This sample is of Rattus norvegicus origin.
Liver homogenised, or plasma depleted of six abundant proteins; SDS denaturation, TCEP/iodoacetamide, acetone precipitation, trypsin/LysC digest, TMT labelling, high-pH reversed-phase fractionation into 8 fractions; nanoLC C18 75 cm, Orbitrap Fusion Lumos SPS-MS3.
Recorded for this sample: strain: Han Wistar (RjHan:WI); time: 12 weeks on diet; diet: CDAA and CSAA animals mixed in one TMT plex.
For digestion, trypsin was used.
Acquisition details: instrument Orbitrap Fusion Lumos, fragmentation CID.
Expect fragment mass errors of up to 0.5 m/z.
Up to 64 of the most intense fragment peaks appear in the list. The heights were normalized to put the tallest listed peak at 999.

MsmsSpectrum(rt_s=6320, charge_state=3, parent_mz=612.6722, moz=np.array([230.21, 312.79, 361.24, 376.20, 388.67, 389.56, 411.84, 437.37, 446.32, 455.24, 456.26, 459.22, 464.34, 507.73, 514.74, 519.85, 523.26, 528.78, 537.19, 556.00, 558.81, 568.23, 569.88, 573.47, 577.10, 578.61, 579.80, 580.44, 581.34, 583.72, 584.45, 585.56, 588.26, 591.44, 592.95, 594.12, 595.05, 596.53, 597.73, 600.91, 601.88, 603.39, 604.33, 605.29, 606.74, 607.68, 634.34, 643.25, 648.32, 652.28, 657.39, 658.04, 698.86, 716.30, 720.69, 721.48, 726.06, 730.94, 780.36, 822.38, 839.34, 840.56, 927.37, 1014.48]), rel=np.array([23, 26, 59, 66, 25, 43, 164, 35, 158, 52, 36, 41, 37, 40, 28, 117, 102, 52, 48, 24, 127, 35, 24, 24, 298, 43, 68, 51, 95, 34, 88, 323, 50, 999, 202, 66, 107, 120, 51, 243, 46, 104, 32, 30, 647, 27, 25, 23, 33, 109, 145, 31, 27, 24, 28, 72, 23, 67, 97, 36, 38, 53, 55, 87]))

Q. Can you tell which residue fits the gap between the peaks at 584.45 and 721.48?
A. A difference of 137.03 is observed; it matches histidine (H), residue mass 137.06.

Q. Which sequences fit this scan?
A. (tmt)-IIQHTSFQEM(ox)K(tmt) (secure)

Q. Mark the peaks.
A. prec-18(3+) (606.74) | b8(2+) (592.95) | b5(2+) (411.84) | b6-18(2+) (446.32) | b9(2+) (657.39) | b7-18(2+) (519.85) | y3 (652.28) | y2 (523.26) | y4 (780.36) | b3 (584.45) | y6 (1014.48) | b4 (721.48) | b10(2+) (730.94) | y1 (376.20) | b4(2+) (361.24) | y5 (927.37) | b7(2+) (528.78) | y6(2+) (507.73) | y5(2+) (464.34) | b5 (822.38) | y3-18 (634.34)

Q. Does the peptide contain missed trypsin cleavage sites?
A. No site was missed.

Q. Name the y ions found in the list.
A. y1, y2, y3, y4, y5 and y6.

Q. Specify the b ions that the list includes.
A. b3, b4, b5, b7, b8, b9 and b10.

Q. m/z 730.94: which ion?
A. m/z 730.94 is labelled b10(2+), which refers to the first 10 residues (IIQHTSFQEM), charge 2+.